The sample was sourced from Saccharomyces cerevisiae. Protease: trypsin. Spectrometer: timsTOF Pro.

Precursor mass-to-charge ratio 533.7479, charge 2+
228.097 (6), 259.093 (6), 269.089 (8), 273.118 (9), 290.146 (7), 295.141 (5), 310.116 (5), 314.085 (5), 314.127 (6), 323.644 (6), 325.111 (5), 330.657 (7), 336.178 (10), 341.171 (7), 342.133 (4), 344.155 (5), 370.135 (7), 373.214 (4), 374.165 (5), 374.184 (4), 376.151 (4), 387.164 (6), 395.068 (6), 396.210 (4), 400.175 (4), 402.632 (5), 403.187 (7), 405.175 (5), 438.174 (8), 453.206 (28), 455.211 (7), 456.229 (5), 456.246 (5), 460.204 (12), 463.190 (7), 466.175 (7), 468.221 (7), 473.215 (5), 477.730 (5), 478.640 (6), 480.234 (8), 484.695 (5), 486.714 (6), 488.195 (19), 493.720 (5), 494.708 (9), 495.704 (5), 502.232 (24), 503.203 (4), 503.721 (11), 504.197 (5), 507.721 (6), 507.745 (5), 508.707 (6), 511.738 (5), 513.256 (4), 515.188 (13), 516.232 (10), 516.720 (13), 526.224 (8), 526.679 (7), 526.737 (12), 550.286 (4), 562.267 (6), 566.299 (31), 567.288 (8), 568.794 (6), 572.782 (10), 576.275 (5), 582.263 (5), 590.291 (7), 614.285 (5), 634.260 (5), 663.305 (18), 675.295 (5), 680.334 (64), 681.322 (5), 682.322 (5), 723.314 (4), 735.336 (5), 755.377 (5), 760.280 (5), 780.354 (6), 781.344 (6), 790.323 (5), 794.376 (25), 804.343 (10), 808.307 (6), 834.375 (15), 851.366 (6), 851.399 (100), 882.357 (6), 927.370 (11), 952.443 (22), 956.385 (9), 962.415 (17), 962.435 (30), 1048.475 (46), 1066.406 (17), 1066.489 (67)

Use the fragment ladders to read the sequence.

Since the precursor at m/z 533.7479 has charge 2+, its neutral mass is 1065.481 Da.

y ions read from the C-terminal end; the starting point is water plus a proton (19.018):
y2 290.146: +271.128 = possibly D + R (order not shown)
y3 453.206: +163.060 = Y
y4 566.299: +113.093 = L/I
y5 680.334: +114.035 = N
y6 794.376: +114.042 = N
y7 851.399: +57.023 = G
y8 952.443: +101.044 = T
From: last y ion; to: whole peptide (MH+); difference: 114.05 = N

b ladder, starting at 1.007 for a proton, read from the N-terminus:
b? 273.118: +272.111 = a gap of unknown composition
b? 387.164: +114.046 = N
b? 614.285: +227.121 = possibly A + R, or L/I + N, or Q + V (order not shown)
Step from the last b ion to MH+ less water: 434.19 = a gap of unknown composition

From these steps alone: NTGNNLY[gap 271.128]. L stands for leucine or isoleucine, which have the same mass.

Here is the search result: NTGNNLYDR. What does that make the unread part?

The gap of 271.128 is DR, calculated 271.128.
Calculated mass 1065.484 Da; observed 1065.481 Da.

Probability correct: 99%
Peaks accounted for: {"b3": 273.12, "y2": 290.15, "b4-NH3": 370.14, "b4": 387.16, "y3": 453.21, "y4": 566.30, "b6": 614.29, "y5-NH3": 663.31, "y5": 680.33, "y6": 794.38, "y7-NH3": 834.38, "y7": 851.40, "y8": 952.44, "prec": 1066.49}